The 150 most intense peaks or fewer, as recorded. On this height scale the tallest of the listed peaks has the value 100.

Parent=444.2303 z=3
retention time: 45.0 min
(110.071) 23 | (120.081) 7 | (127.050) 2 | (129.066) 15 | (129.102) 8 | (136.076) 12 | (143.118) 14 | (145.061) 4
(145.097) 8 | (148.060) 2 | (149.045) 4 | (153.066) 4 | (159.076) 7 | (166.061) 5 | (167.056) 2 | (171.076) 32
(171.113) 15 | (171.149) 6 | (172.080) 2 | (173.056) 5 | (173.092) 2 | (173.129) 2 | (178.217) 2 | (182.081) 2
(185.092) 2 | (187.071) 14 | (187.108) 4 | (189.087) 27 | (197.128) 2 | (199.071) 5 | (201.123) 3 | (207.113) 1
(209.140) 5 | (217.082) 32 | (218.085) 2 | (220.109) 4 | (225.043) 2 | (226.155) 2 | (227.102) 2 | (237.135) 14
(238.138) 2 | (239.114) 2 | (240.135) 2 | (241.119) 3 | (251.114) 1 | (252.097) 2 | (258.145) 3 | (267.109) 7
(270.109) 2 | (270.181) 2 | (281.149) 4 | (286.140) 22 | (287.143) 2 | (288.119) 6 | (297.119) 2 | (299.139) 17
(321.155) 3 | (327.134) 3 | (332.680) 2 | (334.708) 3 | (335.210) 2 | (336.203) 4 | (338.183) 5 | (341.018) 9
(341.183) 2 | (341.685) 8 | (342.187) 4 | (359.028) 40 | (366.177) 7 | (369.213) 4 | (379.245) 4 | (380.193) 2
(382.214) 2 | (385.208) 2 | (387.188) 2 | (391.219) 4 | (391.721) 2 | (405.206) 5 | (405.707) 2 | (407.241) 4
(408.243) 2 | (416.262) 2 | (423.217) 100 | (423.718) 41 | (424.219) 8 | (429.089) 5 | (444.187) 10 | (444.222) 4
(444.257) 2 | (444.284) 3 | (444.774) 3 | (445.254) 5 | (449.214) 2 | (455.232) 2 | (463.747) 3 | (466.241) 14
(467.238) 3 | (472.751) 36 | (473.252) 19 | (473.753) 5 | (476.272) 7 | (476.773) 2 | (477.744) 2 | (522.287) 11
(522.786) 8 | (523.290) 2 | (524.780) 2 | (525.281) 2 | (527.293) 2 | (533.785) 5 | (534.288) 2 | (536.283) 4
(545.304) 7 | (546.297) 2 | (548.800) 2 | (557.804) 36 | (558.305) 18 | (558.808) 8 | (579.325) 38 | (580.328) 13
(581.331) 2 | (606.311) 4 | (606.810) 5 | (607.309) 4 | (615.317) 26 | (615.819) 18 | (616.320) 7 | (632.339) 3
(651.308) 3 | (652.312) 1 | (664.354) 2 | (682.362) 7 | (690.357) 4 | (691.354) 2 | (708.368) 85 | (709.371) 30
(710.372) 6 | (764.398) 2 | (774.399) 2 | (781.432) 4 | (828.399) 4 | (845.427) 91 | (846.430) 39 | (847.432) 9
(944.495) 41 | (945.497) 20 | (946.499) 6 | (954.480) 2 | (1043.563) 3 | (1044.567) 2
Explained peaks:
182.081: y1 +Y
338.183: y2 +R
466.241: y3 +Q
579.325: y4 +I
708.368: y5 +E
845.427: y6 +H
423.217: y6^2+
944.495: y7 +V
472.751: y7^2+
1043.563: y8 +V
522.287: y8^2+
557.804: y9^2+ +A
615.317: y10^2+ +D
217.082: b2 +TD
288.119: b3 +A
387.188: b4 +V
321.155: y2-NH3
449.214: y3-NH3
690.357: y5-H2O
828.399: y6-NH3
463.747: y7-H2O^2+
548.800: y9-H2O^2+
606.311: y10-H2O^2+
606.810: y10-NH3^2+
199.071: b2-H2O
270.109: b3-H2O
189.087: a2
143.118: int AV-CO
159.076: int DA-CO
171.113: int AV
187.071: int DA
209.140: int VH-CO
237.135: int VH
239.114: int HE-CO
267.109: int HE
270.181: int AVV
286.140: int DAV
336.203: int VVH
366.177: int VHE
380.193: int HEI
385.208: int DAVV
407.241: int AVVH
527.293: int EIQR
110.071: immonium H
136.076: immonium Y
218.085: b2 iso1
238.138: int VH iso1
287.143: int DAV iso1
408.243: int AVVH iso1
423.718: y6^2+ iso1
424.219: y6^2+ iso2
473.252: y7^2+ iso1
473.753: y7^2+ iso2
522.786: y8^2+ iso1
523.290: y8^2+ iso2
558.305: y9^2+ iso1
558.808: y9^2+ iso2
580.328: y4 iso1
581.331: y4 iso2
607.309: y10-NH3^2+ iso1
615.819: y10^2+ iso1
616.320: y10^2+ iso2
709.371: y5 iso1
710.372: y5 iso2
846.430: y6 iso1
847.432: y6 iso2
945.497: y7 iso1
946.499: y7 iso2
1044.567: y8 iso1
Proposed peptide: TDAVVHEIQRY
Certainty: 99%
Chemical formula: C58H91N17O19 | Intensity explained: 74% | Stretches of unproven order: none

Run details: The sample was prepared from Homo sapiens. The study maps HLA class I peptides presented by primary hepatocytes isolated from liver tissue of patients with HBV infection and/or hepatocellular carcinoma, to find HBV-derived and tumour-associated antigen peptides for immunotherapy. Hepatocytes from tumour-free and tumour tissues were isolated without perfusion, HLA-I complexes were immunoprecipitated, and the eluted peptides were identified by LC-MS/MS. Sample conditions: extract: HLA-I bound peptides (immunoprecipitation). Protease: none. MS/MS on Orbitrap Fusion Lumos, fragmentation by HCD.